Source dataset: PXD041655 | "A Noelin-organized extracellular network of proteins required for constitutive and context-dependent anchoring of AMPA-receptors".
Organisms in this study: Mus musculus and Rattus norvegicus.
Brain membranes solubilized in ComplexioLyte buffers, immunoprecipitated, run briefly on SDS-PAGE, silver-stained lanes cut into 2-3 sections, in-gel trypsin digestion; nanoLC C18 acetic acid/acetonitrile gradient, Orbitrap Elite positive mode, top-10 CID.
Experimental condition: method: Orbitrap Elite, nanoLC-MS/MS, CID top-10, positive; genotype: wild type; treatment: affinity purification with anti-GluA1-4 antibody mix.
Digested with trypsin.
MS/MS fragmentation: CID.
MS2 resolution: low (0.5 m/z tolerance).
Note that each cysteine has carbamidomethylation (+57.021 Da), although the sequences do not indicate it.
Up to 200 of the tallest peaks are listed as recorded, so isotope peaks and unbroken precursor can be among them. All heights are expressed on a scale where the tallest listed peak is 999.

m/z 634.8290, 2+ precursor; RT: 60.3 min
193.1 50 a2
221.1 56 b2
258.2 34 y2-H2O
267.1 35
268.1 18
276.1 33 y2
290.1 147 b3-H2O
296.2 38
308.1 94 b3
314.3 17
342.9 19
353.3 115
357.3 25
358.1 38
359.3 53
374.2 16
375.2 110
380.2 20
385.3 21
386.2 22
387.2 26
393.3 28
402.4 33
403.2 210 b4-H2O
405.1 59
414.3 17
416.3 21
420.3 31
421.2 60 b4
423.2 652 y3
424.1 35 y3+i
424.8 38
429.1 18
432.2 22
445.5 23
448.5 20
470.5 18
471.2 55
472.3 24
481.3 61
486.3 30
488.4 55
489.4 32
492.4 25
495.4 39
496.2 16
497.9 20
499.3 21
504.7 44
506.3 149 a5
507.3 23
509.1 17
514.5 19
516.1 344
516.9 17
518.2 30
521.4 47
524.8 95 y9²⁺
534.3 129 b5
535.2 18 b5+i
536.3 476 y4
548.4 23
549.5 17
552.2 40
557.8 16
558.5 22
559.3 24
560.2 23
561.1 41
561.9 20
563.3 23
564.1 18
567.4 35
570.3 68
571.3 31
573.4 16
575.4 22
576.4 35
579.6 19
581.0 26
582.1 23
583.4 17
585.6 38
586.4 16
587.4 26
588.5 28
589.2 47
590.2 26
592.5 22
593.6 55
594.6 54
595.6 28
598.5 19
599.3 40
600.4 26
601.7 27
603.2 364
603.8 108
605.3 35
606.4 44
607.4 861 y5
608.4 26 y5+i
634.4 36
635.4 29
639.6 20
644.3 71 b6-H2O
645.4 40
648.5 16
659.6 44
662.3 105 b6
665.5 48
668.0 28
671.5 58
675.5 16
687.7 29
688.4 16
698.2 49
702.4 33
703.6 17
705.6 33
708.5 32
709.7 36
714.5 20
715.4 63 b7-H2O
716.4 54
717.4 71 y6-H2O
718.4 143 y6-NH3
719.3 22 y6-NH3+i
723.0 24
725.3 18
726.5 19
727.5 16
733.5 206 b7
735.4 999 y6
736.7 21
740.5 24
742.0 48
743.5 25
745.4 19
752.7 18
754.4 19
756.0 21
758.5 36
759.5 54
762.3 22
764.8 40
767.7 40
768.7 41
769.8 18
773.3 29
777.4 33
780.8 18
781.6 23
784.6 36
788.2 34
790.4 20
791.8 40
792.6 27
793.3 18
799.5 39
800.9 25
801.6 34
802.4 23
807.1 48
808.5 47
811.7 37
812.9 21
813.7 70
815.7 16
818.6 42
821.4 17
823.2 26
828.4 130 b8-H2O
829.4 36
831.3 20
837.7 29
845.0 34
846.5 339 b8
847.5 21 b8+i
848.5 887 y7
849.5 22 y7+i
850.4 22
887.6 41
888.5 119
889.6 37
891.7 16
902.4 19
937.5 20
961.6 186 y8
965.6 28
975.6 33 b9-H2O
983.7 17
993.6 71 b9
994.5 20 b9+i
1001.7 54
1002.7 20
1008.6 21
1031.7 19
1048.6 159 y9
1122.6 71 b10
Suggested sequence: GYSILQAIM[+15.9949]EK (prob. 99%)
Mods: oxidation on M9
Chemical formula: C56H93N13O18S
Calculated mass: 1267.6482 Da
Mass error: -3.8 ppm
Share of listed intensity explained: 54%
Backbone bonds with an ion: 9 of 10
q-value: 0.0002
Residues whose order the peaks leave open: G1-Y2